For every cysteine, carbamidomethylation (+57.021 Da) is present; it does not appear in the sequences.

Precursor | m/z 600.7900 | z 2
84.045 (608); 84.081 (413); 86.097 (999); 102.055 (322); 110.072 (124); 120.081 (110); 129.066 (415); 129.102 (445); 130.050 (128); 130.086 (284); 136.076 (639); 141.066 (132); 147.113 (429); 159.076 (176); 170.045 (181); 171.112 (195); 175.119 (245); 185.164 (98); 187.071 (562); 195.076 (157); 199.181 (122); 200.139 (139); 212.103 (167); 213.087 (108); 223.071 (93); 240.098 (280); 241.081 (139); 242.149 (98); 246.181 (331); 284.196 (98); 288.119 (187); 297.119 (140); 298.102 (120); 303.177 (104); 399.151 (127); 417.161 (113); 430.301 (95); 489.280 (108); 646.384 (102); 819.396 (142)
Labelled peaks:
147.113	y1
246.181	y2
430.301	y4
240.098	b2
297.119	b3
129.102	y1-H2O
130.086	y1-NH3
223.071	b2-NH3
84.045	a1
212.103	a2
284.196	internal AIV
288.119	internal TDA
417.161	internal GEET
84.081	imm. K-NH3
86.097	imm. L/I
102.055	imm. E
Plausible peptides:
  (pyro)-QQGEETDAIVK - 0.99
Formula: C50H81N13O21
Monoisotopic mass: 1199.5670 Da
Mass error: -1.3 ppm
Order not shown by the fragments: Q1-Q2, E4-D7, A8-I9

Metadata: The proteins were cleaved with trypsin. MS2 fragmentation method: HCD.